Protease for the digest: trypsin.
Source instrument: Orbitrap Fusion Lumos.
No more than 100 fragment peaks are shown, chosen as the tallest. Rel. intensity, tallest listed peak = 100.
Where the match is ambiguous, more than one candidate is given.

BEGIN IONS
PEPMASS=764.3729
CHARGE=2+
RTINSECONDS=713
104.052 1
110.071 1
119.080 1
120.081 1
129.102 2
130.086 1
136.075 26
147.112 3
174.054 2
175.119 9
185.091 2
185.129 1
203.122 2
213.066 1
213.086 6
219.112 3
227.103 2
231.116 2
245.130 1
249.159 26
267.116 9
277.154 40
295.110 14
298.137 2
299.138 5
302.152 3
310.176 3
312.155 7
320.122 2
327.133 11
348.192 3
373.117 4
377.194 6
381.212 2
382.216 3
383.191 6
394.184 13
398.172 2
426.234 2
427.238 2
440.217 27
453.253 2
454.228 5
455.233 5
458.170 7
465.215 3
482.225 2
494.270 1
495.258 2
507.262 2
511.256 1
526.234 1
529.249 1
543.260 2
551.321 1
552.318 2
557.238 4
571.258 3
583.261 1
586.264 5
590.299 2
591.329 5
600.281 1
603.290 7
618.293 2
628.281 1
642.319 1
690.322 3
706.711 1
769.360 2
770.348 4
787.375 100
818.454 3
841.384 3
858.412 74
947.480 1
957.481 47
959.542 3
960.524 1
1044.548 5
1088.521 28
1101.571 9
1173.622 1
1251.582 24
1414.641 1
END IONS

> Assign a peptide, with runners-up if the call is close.
IYYMVAPSPEAMR 0.99

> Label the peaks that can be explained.
104.052 -> imm. M, 136.075 -> imm. Y, 175.119 -> y1, 185.091 -> internal PS, 203.122 -> internal MV-CO, 227.103 -> internal PE, 231.116 -> internal MV, 249.159 -> a2, 267.116 -> internal YM-CO, 277.154 -> b2, 295.110 -> internal YM, 298.137 -> internal PEA, 299.138 -> internal YY-CO, 302.152 -> internal MVA, 327.133 -> internal YY, 377.194 -> y3, 440.217 -> b3, 458.170 -> internal YYM, 465.215 -> internal YMVA, 482.225 -> internal PSPEA, 543.260 -> a4, 557.238 -> internal YYMV, 571.258 -> b4, 586.264 -> y5-NH3, 603.290 -> y5, 690.322 -> y6, 769.360 -> y7-H2O, 770.348 -> y7-NH3, 787.375 -> y7, 841.384 -> y8-NH3, 858.412 -> y8, 957.481 -> y9, 1088.521 -> y10, 1251.582 -> y11, 1414.641 -> y12